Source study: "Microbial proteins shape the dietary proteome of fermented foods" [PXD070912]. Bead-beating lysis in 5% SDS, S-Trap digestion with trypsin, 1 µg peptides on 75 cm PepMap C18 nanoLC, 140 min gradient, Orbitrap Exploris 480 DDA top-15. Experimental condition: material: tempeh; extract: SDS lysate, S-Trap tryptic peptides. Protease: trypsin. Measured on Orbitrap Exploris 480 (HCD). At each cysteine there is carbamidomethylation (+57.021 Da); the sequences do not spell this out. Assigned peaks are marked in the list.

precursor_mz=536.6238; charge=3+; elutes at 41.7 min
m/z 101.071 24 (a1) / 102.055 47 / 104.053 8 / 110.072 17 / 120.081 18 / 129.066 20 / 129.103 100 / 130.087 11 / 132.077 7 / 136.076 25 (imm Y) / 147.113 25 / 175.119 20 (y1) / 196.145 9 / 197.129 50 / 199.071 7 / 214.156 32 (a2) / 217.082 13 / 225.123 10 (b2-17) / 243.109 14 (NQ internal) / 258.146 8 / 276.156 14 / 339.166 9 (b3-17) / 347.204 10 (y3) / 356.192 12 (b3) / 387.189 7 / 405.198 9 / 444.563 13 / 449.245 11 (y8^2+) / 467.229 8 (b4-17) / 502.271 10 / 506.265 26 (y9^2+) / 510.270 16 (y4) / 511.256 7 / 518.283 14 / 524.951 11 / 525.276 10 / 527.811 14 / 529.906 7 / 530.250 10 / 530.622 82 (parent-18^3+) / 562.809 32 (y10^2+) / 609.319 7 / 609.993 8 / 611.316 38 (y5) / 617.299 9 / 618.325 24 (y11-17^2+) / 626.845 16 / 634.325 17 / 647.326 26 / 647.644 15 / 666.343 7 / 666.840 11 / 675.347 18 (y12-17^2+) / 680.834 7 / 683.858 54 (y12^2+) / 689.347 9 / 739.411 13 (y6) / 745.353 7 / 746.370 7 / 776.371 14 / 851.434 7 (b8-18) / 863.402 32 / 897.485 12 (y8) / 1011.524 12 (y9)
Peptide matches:
* QINQLNSAKTYATR - 0.99
Mods: none; Formula: C68H114N22O23; Precursor error: +4.3 ppm; Share of listed intensity explained: 44%; Bond coverage: 10 of 13; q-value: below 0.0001; Measured neutral mass: 1606.850 Da